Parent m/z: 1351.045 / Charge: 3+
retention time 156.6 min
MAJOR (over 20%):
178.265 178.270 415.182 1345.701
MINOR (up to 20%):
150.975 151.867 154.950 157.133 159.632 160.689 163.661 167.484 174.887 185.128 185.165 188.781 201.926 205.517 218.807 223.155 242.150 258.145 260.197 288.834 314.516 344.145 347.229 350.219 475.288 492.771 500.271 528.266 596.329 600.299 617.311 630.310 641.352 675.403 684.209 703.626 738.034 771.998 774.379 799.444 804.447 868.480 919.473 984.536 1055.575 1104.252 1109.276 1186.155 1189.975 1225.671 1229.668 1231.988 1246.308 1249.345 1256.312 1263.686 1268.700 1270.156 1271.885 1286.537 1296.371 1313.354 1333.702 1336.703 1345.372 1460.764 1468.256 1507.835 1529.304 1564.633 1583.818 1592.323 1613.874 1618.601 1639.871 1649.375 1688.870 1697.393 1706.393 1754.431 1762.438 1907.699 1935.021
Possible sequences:
* ALDDILNLKLVHILN(deam)M(ox)VTGTIHTYPVTEDESLQSLK - 65%
* anything else - 35%
Measured neutral mass: 4050.113 Da
What each peak is:
157.133 a2
185.128 b2
258.145 VTG internal
260.197 y2
344.145 LDD internal
347.229 y3
350.219 LVH internal
415.182 b4
475.288 y4
500.271 a5
528.266 b5
641.352 b6
675.403 y6
804.447 y7
868.480 b8
919.473 y8
1263.686 b23-NH3^2
1345.372 prec-NH3^3
1345.701 prec-NH3^3+i
1583.818 y28-NH3^2
1592.323 y28^2
1639.871 y29-H2O^2
1688.870 b30^2
1697.393 y30-NH3^2
1762.438 y31^2

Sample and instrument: This sample is of Homo sapiens origin. Monomeric IKKbeta incubated with an IkBalpha peptide, crosslinked with EDC (zero-length) or BS3 (amine-reactive), digested and analysed on an Orbitrap Fusion Lumos for crosslink identification. The sample: material: recombinant IKKbeta with IkBalpha peptide. The proteins had been digested by trypsin. Note that the instrument was Orbitrap Fusion Lumos.